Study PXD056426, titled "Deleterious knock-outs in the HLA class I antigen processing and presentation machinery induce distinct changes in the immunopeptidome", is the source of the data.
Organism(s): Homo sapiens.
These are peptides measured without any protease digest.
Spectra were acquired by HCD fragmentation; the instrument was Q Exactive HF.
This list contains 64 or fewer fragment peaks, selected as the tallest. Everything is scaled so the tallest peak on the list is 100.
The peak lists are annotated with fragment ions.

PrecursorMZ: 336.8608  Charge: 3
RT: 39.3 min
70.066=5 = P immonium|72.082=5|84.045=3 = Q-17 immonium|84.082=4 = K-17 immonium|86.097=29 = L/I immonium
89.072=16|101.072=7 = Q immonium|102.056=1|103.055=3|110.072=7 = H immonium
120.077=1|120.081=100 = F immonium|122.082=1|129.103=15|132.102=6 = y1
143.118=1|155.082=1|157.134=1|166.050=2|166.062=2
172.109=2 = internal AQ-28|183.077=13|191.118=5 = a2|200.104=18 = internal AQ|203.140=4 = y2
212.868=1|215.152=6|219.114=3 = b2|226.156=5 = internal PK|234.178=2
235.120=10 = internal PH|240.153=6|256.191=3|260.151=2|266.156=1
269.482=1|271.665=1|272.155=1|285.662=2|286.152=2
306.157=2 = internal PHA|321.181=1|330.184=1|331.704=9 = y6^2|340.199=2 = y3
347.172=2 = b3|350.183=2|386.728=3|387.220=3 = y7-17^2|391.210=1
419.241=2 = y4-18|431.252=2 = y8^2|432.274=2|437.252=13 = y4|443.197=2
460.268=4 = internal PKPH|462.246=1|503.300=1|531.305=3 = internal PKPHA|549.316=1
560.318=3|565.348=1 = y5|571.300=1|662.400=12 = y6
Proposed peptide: FAQPKPHAL
Probability correct: 99%
PTMs: none
Monoisotopic mass: 1007.5553 Da
Precursor error: +5.3 ppm
Share of listed intensity explained: 70%
Bond coverage: 8 of 8
Protein: Glutamate-rich protein 5 (ERICH5, Q6P6B1)
Taxon: Homo sapiens
Observed mass: 1007.561 Da
Order not fixed by the main ion series: none